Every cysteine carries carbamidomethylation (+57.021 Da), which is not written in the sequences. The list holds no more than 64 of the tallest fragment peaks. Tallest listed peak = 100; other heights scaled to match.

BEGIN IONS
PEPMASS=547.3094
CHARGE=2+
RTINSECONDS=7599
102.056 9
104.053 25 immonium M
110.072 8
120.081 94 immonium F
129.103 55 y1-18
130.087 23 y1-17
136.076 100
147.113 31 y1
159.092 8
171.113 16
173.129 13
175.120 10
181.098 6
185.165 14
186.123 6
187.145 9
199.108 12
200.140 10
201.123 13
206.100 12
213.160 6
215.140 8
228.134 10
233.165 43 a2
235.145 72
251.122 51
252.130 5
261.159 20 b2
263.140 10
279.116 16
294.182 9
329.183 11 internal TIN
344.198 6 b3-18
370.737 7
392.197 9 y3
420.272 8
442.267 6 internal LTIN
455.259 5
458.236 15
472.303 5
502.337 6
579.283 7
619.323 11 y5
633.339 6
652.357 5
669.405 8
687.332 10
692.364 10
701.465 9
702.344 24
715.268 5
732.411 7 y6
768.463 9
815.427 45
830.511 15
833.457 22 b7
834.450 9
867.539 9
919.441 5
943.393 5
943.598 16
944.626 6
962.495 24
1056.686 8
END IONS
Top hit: FLTINIMNK [almost certain]
Chemical formula: C50H84N12O13S | Explained intensity: 34% | Cleavages seen: 6 of 8 | Source protein: Prolyl endopeptidase-like (PREPL, Q4J6C6) | Organism: Homo sapiens | Stretches of unproven order: F1-L2, N5-I6

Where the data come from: The specimen is from Homo sapiens. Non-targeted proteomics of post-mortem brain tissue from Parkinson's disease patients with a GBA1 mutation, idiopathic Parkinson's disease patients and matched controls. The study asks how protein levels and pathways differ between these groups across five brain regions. Sample conditions: material: brain tissue; clinical group: idiopathic Parkinson's disease. Enzyme: trypsin. Spectra were acquired by HCD fragmentation; the instrument was Q Exactive HF.